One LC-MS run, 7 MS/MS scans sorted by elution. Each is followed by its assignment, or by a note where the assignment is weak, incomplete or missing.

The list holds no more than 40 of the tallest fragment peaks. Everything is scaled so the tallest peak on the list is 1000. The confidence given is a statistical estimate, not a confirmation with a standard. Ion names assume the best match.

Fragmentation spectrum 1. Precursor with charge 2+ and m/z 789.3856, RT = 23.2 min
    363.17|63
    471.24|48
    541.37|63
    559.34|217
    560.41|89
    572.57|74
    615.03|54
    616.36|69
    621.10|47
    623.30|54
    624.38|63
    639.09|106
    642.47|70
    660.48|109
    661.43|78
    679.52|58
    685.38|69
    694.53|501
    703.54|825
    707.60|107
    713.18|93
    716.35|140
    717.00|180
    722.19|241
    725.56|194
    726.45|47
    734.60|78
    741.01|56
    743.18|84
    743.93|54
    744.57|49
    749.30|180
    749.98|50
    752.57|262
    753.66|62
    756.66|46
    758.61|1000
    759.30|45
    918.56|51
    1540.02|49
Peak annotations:
559.34	y5
716.35	b12++
660.48	y6
560.41	y5 isotope
642.47	y6-H2O
363.17	y3
541.37	y5-H2O
623.30	b5
918.56	b7
Candidate: LC[Carbamidomethyl]VLHEKTPVSEK + a calcium ion in place of two protons (+37.947 Da) (site open)
Posterior probability: 40%

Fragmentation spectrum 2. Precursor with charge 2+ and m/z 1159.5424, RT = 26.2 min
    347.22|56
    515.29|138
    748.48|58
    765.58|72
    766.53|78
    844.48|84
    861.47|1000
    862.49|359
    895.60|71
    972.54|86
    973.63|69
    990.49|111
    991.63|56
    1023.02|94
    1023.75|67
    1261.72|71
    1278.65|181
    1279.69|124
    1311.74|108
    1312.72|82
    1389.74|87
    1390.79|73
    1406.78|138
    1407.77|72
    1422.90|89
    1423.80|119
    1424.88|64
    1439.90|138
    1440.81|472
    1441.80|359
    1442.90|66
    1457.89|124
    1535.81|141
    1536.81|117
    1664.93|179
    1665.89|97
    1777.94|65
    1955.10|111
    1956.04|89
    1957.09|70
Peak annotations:
861.47	y7
1440.81	b12-NH3
1441.80	b12-NH3 isotope
862.49	y7 isotope
1278.65	y10
1664.93	y13
1535.81	y12
1439.90	b12-H2O
1406.78	y11
1457.89	b12
1279.69	y10 isotope
990.49	y8
1955.10	b16-NH3
1311.74	b11-NH3
1665.89	y13 isotope
1956.04	b16-NH3 isotope
1389.74	y11-NH3
972.54	y8-H2O
844.48	y7-NH3
1312.72	b11-NH3 isotope
766.53	b7-NH3
1390.79	y11-NH3 isotope
1407.77	y11 isotope
765.58	b7-H2O
895.60	b8-NH3
1261.72	y10-NH3
1023.75	b9-NH3
1777.94	y14
991.63	y8 isotope
347.22	y3
Candidate: QKVGQLEEQC[Carbamidomethyl]QEPC[Propionamide]QDTVK
Posterior probability: 35%

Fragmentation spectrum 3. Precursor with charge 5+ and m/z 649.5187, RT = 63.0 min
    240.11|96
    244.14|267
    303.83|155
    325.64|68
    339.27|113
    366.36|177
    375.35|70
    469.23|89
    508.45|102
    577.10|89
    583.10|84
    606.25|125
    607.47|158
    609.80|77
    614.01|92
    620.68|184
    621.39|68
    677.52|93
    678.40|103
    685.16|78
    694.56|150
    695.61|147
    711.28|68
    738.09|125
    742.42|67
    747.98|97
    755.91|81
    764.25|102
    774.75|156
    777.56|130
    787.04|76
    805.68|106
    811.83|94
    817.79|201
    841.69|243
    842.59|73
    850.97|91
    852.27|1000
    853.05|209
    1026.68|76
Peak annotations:
841.69	y7
817.79	y21+++ or b14++
607.47	y5
694.56	y6
777.56	b7-NH3
805.68	y14++
678.40	b6-NH3
508.45	y4
677.52	y6-NH3 or b6-H2O
1026.68	y9
842.59	y7 isotope
Candidate: QQTEHAVE[Methyl]GDC[Carbamidomethyl]DIHVLKQDGQFSVLFTK
Posterior probability: 15%
Alternative assignments: QQTEHAVEGD[Methyl]C[Carbamidomethyl]DIHVLKQDGQFSVLFTK (10%); QQTEHAVEGDC[Carbamidomethyl]D[Methyl]IHVLKQDGQFSVLFTK (10%)
The site of the modification is ambiguous.

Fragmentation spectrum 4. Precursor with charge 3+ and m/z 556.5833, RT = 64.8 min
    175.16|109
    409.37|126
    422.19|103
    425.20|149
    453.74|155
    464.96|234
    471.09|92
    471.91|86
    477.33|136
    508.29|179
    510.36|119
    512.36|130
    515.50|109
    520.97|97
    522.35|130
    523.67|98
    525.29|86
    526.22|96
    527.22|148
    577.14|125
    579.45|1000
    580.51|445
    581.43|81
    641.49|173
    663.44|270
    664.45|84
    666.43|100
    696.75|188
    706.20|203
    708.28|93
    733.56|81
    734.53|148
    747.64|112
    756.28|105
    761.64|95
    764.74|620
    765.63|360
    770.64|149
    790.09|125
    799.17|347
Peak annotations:
799.17	y14++
663.44	y5
706.20	y12++
641.49	y11++
770.64	y13++
734.53	y6
477.33	y4
747.64	b14++
175.16	y1
664.45	y5 isotope
Candidate: AGEEEPLAVAWSTNR and a calcium ion in place of two protons (+37.947 Da), position not fixed by the fragments
Posterior probability: 90%

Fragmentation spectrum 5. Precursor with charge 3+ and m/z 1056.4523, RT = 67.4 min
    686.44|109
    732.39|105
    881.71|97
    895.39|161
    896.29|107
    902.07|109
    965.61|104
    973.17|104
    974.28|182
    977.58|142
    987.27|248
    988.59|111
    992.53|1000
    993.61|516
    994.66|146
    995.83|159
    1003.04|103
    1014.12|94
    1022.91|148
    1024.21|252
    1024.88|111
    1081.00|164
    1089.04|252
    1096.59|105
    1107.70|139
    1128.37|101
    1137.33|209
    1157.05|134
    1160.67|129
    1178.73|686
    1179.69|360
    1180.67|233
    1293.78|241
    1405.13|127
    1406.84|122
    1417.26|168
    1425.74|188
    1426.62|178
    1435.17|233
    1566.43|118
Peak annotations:
992.53	y8
1178.73	y10
993.61	y8 isotope
1179.69	y10 isotope
1293.78	y11
1137.33	y20++
895.39	b8
995.83	b18++
1107.70	y9
1160.67	b22++ or y10-H2O
1406.84	y12
896.29	b8 isotope
1128.37	y20-H2O++
881.71	b16++
Candidate: NGQPESEDKYGTTTSQLDADGSYFLYSR, carrying a calcium ion in place of two protons (+37.947 Da) at an undetermined site
Posterior probability: 40%

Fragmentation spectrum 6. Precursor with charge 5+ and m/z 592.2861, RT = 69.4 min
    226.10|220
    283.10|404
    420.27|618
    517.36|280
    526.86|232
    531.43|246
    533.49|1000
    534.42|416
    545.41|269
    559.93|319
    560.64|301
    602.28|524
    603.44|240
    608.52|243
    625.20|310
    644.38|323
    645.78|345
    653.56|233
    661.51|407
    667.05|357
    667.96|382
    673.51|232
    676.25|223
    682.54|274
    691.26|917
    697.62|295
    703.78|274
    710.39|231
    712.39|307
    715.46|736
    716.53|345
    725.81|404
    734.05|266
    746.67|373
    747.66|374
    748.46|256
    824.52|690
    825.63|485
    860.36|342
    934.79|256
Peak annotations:
533.49	y5
715.46	b7
824.52	y7
420.27	y4
602.28	b6
534.42	y5 isotope
661.51	y6
725.81	b13++
716.53	b7 isotope
712.39	b19+++
531.43	b5
603.44	b6 isotope
676.25	b12++
Candidate: GDKVMAIYEGFTVQNEANKYQLSVSK, carrying a calcium ion in place of two protons (+37.947 Da) at an undetermined site
Posterior probability: 40%

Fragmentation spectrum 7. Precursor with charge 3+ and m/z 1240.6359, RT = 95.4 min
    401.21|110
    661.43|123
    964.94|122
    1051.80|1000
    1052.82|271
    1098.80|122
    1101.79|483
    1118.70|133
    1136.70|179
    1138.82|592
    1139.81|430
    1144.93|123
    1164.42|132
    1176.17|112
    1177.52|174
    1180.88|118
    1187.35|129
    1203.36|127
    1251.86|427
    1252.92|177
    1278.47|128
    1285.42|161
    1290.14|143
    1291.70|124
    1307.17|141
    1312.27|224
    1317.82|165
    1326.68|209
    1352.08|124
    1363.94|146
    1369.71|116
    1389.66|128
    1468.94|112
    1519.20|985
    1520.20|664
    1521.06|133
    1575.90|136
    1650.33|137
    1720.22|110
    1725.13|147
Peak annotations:
1051.80	y10
1519.20	y30++ or y15
1138.82	y11
1101.79	b22++
1139.81	y11 isotope
1251.86	y12
1052.82	y10 isotope
1136.70	b11
1252.92	y12 isotope
1575.90	b16
1118.70	b11-H2O
1291.70	b26++
1369.71	y27++
Candidate: DSAPAELVLSDGTLPAPELSAEPAVLSPTPGALVQLR and a calcium ion in place of two protons (+37.947 Da), position not fixed by the fragments
Posterior probability: 40%

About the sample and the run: The material is from Ovis aries. Sample conditions: strain: Ile-de-France; material: granulosa cells from preovulatory follicles; fraction: gel band 1. The protease here was trypsin. The peptides were measured on LTQ Orbitrap Velos. MS2 resolution: low (0.5 m/z tolerance).